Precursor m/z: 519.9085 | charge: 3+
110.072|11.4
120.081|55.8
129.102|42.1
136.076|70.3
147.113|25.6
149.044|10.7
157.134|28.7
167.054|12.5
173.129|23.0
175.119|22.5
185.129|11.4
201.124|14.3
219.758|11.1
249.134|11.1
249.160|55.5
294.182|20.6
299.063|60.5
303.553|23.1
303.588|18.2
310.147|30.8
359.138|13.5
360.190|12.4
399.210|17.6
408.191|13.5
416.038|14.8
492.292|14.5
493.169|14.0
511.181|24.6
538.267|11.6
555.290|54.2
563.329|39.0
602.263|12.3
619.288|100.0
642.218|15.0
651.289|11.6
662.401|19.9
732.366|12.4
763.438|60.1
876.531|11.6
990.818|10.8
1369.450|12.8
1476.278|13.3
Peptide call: DTFM(+15.99)MIALPNM(+15.99)NK, 0.95
Modified residues: oxidation on M4 and oxidation on M11; Elemental formula: C66H108N16O21S3; Theoretical neutral mass: 1556.7037 Da; Matched intensity: 39%; Bond coverage: 6 of 12; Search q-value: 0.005; Order not shown by the fragments: D1-M4, I6-A7, P9-N10, M11-N12
Ions assigned: 147.113 -> y1, 408.191 -> y3, 619.288 -> y5, 310.147 -> y5++, 732.366 -> y6, 511.181 -> b4, 642.218 -> b5, 129.102 -> y1-H2O, 555.290 -> y5-CH4SO, 602.263 -> y5-NH3, 493.169 -> b4-H2O, 359.138 -> internal PNM(+15.99), 120.081 -> imm F

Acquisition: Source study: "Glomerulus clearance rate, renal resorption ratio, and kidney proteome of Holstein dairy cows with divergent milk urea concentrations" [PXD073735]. The specimen is from Bos taurus. Kidney cortex and medulla powder was lysed, separated by SDS-PAGE, and each lane cut into 10 slices for in-gel trypsin digestion. Peptides were run on EASY-nLC 1200 C18 nanoLC with a Q Exactive HF Orbitrap; slice data merged per animal. The proteins underwent trypsin digestion. The experiment used Q Exactive HF as its mass spectrometer.